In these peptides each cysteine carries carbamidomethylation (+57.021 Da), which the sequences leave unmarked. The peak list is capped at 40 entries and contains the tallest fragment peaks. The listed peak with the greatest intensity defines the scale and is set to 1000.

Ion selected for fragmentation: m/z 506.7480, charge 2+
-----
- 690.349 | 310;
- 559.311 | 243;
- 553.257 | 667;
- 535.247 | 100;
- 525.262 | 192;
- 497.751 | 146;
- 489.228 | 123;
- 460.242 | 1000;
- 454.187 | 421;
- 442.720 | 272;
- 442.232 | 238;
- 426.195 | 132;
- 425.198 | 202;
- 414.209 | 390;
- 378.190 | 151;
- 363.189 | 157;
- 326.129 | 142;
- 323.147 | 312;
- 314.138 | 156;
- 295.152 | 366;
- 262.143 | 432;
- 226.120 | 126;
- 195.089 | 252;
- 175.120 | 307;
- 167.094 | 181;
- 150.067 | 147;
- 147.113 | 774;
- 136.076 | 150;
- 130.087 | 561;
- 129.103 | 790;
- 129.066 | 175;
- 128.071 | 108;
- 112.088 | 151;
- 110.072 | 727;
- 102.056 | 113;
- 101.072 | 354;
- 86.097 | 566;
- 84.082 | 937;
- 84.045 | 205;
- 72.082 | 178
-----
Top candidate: GAGHMVPTDK, very strong, 99%
Modifications: none | Backbone bonds with an ion: 8 of 9 | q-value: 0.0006 | Species: Homo sapiens | Residues whose order the peaks leave open: G1-A2
Fragment matches:
147.113: y1
262.143: y2
363.189: y3
460.242: y4
559.311: y5
690.349: y6
414.209: y7^2+
442.720: y8^2+
129.066: b2
323.147: b4
454.187: b5
553.257: b6
129.103: y1-H2O
130.087: y1-NH3
442.232: y4-H2O
535.247: b6-H2O
101.072: a2
295.152: a4
426.195: a5
525.262: a6
167.094: internal GH-CO
195.089: internal GH
314.138: internal PTD
326.129: internal GHM
425.198: internal GHMV
72.082: imm. V
84.082: imm. K-NH3
110.072: imm. H

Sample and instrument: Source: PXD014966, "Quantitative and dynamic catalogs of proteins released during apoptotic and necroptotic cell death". The sample was sourced from Homo sapiens. Sample details: time: 7 h; method: label-free. The peptides result from digestion with trypsin. Dissociation method: HCD.